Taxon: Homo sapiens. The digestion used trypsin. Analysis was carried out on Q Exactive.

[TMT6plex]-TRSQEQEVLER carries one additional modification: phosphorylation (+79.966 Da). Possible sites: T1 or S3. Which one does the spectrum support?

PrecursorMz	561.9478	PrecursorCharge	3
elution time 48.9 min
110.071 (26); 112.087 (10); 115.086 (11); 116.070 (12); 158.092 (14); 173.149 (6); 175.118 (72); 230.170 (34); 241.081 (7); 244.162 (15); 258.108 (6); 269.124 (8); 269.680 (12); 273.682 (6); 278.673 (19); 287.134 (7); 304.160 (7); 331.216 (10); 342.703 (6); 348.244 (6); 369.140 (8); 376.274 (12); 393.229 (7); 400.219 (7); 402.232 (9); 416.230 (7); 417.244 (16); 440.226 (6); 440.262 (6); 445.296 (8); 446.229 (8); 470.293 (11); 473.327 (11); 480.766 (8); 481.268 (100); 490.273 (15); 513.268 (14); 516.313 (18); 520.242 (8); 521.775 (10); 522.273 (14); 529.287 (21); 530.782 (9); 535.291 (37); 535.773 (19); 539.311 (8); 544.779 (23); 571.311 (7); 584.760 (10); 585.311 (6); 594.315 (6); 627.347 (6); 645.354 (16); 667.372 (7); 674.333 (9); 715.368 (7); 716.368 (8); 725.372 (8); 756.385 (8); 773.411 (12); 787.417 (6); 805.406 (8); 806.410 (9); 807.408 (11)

When tested against b(2)^2+ at 244.162 and b(1) at 331.216, the placement at S3 holds and the placement at T1 does not. The modification sits at S3, so the peptide is [TMT6plex]-TRS[Phospho]QEQEVLER.

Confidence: 99%
What each peak is: [(175.118, "y(1)"), (304.160, "y(2)"), (417.244, "y(3)"), (516.313, "y(4)"), (645.354, "y(5)"), (773.411, "y(6)"), (331.216, "b(1)"), (244.162, "b(2)^2+"), (520.242, "b(6)^2+"), (584.760, "b(7)^2+"), (158.092, "y(1)-NH3"), (287.134, "y(2)-NH3"), (400.219, "y(3)-NH3"), (627.347, "y(5)-H2O"), (756.385, "y(6)-NH3"), (470.293, "b(2)-NH3"), (278.673, "b(3)-H3PO4^2+"), (342.703, "b(4)-H3PO4^2+"), (535.773, "b(7)-H3PO4^2+"), (585.311, "b(8)-H3PO4^2+"), (529.287, "p-H3PO4^3+"), (112.087, "R-NH3 immonium"), (230.170, "whole tag")]